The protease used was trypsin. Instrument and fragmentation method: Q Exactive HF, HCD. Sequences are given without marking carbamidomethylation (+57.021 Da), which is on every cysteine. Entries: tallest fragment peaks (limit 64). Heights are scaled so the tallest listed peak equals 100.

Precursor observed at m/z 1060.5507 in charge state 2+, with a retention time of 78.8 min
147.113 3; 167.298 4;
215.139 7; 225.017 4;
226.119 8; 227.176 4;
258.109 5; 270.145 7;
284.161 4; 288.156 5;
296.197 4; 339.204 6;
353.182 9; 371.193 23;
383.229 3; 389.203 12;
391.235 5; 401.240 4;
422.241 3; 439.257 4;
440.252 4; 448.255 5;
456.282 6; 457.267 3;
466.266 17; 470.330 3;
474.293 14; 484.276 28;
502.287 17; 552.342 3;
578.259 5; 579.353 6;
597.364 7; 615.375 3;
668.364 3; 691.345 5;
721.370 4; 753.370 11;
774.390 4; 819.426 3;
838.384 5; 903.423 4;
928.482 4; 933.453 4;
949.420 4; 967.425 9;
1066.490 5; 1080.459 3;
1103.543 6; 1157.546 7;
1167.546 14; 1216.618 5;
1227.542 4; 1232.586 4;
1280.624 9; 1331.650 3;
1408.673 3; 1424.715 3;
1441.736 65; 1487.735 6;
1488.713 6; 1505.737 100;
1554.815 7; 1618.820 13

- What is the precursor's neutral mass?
  The expression (m/z − 1.00728) × 2 evaluates to 2119.087 Da.

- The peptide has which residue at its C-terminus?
  K (lysine).

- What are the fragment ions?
  m/z 147.113: y1
m/z 215.139: b2
m/z 226.119: internal PQ
m/z 227.176: internal II
m/z 270.145: internal SSI-H2O
m/z 284.161: b3-H2O
m/z 288.156: internal SSI
m/z 339.204: internal IPQ
m/z 371.193: b4-H2O
m/z 389.203: b4
m/z 401.240: internal SSII
m/z 440.252: internal PQLT
m/z 474.293: a5
m/z 484.276: b5-H2O
m/z 502.287: b5
m/z 578.259: y5
m/z 597.364: b6-H2O
m/z 615.375: b6
m/z 668.364: internal PQLTVE
m/z 691.345: y6
m/z 721.370: y13-CH4SO(2+)
m/z 753.370: y13(2+)
m/z 838.384: y7
m/z 903.423: y8-CH4SO
m/z 949.420: y8-H2O
m/z 967.425: y8
m/z 1066.490: y9
m/z 1103.543: y10-CH4SO
m/z 1167.546: y10
m/z 1216.618: y11-CH4SO
m/z 1280.624: y11
m/z 1408.673: y12
m/z 1441.736: y13-CH4SO
m/z 1487.735: y13-H2O
m/z 1488.713: y13-NH3
m/z 1505.737: y13
m/z 1554.815: y14-CH4SO
m/z 1618.820: y14

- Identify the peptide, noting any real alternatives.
  LTSSIIPQLTVEM(+15.99)INDMAK, very strong

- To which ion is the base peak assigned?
  The ion y13 gives the peak at m/z 1505.737; it corresponds to the last 13 residues (PQLTVEMINDMAK), charge 1+.

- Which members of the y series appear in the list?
  y1, y5, y6, y7, y8, y9, y10, y11, y12, y13 and y14.

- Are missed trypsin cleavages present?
  Count: 0.

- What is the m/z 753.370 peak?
  Peak at m/z 753.370, assigned y13(2+): the last 13 residues (PQLTVEMINDMAK), charge 2+.